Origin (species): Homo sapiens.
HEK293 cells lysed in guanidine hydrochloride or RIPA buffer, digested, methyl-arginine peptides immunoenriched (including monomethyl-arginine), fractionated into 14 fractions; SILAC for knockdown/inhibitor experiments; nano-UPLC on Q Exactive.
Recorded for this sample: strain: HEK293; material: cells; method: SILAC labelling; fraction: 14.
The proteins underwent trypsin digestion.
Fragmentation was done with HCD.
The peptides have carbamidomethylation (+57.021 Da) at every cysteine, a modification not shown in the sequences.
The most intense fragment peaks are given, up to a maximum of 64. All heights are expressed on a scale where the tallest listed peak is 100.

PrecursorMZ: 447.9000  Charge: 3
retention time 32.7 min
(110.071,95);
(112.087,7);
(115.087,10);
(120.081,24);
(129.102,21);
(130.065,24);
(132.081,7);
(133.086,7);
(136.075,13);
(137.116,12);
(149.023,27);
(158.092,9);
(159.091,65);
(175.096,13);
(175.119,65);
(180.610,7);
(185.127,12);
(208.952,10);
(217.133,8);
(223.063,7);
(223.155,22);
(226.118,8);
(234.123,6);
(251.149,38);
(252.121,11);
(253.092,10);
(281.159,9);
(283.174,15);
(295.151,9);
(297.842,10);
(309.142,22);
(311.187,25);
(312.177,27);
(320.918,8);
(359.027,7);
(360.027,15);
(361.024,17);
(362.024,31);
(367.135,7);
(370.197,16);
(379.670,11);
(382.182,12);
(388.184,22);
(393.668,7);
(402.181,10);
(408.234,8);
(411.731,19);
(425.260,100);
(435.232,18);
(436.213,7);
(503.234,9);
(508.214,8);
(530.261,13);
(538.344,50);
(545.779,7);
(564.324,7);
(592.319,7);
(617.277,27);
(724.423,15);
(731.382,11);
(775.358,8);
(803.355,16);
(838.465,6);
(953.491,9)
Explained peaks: y1 +R 175.119, y2 +H 312.177, y3 +L 425.260, y4 +I 538.344, y5 +W 724.423, y6 +N 838.465, y7 +D 953.491, y8 2+ +H 545.779, b2 +HL 251.149, b4 +HD 503.234, b4 2+ 252.121, b5 +N 617.277, b5 2+ 309.142, b6 +W 803.355, b6 2+ 402.181, y1-NH3 158.092, y2-NH3 295.151, y3-NH3 408.234, b3-H2O 370.197, b6-NH3 2+ 393.668, a2 223.155, a6 775.358, internal HD 253.092, internal HDN 367.135, imm H 110.071, imm R-NH3 112.087, imm W 159.091
Likeliest peptide: HLHDNWILHR isolated at M+1 [90%]
PTMs: none | Calculated mass: 1339.6898 Da | Backbone bonds with an ion: 8 of 9 | Order not shown by the fragments: H1-L2